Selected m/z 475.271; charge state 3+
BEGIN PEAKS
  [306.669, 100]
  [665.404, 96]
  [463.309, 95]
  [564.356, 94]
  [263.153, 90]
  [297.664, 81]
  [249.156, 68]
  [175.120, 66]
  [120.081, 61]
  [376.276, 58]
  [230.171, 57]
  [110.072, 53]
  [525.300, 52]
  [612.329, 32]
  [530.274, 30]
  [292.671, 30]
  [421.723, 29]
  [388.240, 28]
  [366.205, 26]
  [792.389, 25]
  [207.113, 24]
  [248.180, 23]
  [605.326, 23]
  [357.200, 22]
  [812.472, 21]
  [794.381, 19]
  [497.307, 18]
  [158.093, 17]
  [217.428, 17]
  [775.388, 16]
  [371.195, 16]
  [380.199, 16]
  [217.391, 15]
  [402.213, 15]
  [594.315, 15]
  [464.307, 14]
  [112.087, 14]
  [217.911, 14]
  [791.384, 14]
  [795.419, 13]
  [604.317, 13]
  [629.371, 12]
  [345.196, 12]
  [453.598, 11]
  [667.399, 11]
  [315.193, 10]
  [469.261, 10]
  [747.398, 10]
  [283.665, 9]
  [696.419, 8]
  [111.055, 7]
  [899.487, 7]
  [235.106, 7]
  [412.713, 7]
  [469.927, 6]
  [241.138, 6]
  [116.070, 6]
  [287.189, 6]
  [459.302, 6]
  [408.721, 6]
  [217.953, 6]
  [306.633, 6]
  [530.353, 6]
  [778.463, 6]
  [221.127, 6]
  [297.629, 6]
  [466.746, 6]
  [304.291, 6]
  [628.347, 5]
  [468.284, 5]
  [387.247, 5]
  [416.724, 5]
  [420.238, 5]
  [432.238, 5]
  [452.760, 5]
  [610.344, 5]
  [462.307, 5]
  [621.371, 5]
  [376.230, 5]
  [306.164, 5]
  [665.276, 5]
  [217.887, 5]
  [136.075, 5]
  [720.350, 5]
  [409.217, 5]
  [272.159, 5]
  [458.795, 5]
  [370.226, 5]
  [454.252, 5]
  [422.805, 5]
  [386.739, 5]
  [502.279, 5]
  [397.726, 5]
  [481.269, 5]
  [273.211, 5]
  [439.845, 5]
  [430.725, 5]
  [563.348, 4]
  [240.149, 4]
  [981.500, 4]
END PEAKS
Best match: [TMT6plex]-GTHSFTTSK[TMT6plex]
Confidence: 0.99
Formula: C57[13C]8H104N14[15N]2O19 | Cleavages seen: 8 of 8 | Protein: Tissue-type plasminogen activator (Plat, P19637) | Protein positions: 223-231 | Taxon: Rattus norvegicus
Annotated peaks:
376.276 → y1
463.309 → y2
564.356 → y3
665.404 → y4
812.472 → y5
287.189 → b1
388.240 → b2
525.300 → b3
263.153 → b3++
612.329 → b4
306.669 → b4++
380.199 → b5++
430.725 → b6++
370.226 → b2-H2O
594.315 → b4-H2O
297.664 → b4-H2O++
371.195 → b5-H2O++
421.723 → b6-H2O++
497.307 → a3
469.261 → p-H2O+++
207.113 → SF-CO internal
235.106 → SF internal
110.072 → imm H
120.081 → imm F
230.171 → intact tag

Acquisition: Biological source: Rattus norvegicus. Conditions of this sample: material: adenohypophysis; multiplexed conditions: negative control and GnRH (gonadorelin) treated. Digested with trypsin. Instrument: Q Exactive HF; fragmentation: HCD.